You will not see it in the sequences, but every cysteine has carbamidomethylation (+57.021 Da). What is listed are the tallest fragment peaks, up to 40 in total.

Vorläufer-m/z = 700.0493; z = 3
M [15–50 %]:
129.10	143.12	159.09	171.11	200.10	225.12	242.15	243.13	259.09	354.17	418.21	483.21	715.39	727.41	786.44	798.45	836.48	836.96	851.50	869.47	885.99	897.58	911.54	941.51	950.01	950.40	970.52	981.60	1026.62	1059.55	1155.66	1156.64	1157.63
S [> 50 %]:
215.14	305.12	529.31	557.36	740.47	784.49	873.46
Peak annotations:
ion	m/z
y4+	529.31
y5+	715.39
y6+	786.44
y7+	873.46
y9+	1059.55
b6+	727.41
b7+	798.45
b8+	911.54
immonium W	159.09
Possible identities:
1. KLAEWVAIQSVSAWPEKR (probable, 90%)
Mods: none
Molecular formula: C97H152N26O26
Calculated mass: 2097.1371 Da
Error: -5.3 ppm
Matched intensity: 27%
Bond coverage: 8 of 17
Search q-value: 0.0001
Protein's organism: Mus musculus
Precursor neutral mass: 2097.126 Da
Stretches of unproven order: K1-V6, S10-V11, P15-R18

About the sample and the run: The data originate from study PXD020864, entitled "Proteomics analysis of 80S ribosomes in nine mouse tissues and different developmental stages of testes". Species: Mus musculus. Proteolysis was carried out with trypsin. Precursors were fragmented using HCD; instrument: Orbitrap Fusion Lumos.